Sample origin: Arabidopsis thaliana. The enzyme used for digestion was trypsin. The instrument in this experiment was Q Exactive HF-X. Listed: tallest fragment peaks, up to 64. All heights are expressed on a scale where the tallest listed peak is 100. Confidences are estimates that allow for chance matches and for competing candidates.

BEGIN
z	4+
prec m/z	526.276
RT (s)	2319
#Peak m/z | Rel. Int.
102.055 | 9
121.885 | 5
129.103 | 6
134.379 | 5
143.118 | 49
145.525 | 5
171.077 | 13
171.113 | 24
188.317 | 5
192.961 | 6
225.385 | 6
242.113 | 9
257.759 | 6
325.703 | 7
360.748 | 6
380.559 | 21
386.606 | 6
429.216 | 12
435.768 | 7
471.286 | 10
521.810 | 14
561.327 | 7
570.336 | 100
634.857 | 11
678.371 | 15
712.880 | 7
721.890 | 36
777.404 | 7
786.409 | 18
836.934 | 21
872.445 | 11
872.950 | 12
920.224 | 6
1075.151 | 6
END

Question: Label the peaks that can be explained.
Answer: y7^2 435.77, y8^2 +A 471.29, y9^2 +T 521.81, y10^2 +P 570.34, y10^3 380.56, y11^2 +E 634.86, y12^2 +S 678.37, y13^2 +S 721.89, y14^2 +E 786.41, y15^2 +T 836.93, y16^2 +A 872.45, b2 +AV 171.11, y10-H2O^2 561.33, y13-H2O^2 712.88, y14-H2O^2 777.40, a2 143.12, imm E 102.06, y16^2 M+1 872.95

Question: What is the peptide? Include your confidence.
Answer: AVTSATESSEPTATNKRVPR (99%)